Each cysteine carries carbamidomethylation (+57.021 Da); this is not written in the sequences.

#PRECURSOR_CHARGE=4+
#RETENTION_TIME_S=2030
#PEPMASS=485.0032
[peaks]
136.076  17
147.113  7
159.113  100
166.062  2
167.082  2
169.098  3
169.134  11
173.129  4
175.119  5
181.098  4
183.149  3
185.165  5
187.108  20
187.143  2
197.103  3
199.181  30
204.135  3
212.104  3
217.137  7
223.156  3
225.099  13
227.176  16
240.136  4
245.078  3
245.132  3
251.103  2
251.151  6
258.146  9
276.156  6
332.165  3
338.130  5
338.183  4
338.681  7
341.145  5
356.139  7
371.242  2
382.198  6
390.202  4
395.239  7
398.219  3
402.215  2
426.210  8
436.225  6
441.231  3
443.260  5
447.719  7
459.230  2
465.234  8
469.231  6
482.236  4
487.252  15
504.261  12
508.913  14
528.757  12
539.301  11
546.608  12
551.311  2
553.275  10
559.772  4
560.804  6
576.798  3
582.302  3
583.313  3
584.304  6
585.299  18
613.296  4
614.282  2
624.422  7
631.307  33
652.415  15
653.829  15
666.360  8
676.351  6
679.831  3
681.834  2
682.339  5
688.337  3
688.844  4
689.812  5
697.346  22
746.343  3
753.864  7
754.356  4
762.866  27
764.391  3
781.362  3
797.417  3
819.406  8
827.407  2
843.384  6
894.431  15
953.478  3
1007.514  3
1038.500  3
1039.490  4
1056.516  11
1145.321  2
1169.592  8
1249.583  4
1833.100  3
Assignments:
147.113: y1 +K
276.156: y2 +E
390.202: y3 +N
487.252: y4 +P
631.307: y6 +GS
843.384: y8 +PN(deam)
1056.516: y10 +GR
528.757: y10++
1169.592: y11 +L
585.299: y11++
653.829: y12++ +H
436.225: y12+++
697.346: y13++ +S
465.234: y13+++
762.866: y14++ +M
508.913: y14+++
819.406: y15++ +L
546.608: y15+++
584.304: y16+++ +I
187.108: b2 +SV
258.146: y2-H2O
613.296: y6-H2O
614.282: y6-NH3
1038.500: y10-H2O
1039.490: y10-NH3
688.337: y13-H2O++
753.864: y14-H2O++
754.356: y14-NH3++
169.098: b2-H2O
539.301: b10-NH3++
159.113: a2
197.103: internal SH-CO
199.181: internal IL-CO
212.104: internal PN
217.137: internal LM-CO
223.156: internal HL-CO
225.099: internal SH
227.176: internal IL
245.132: internal LM
251.151: internal HL
332.165: internal LMS
338.130: internal MSH-H2O
338.183: internal SHL
341.145: internal PNE
356.139: internal MSH
426.210: internal GRPN(deam)
688.844: y13-H2O++ iso1
Ranked matches:
#1 SVILMSHLGRPN(deam)GSPNEK | 98%
Modified residues: deamidation on N12
Calculated monoisotopic mass: 1935.9836 Da
Share of listed intensity explained: 67%
Bond coverage: 13 of 17
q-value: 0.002

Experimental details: Species of origin: Fusarium graminearum. Sample details: extract: stress granule-enriched fraction. The enzyme used for digestion was trypsin. Instrument = Q Exactive.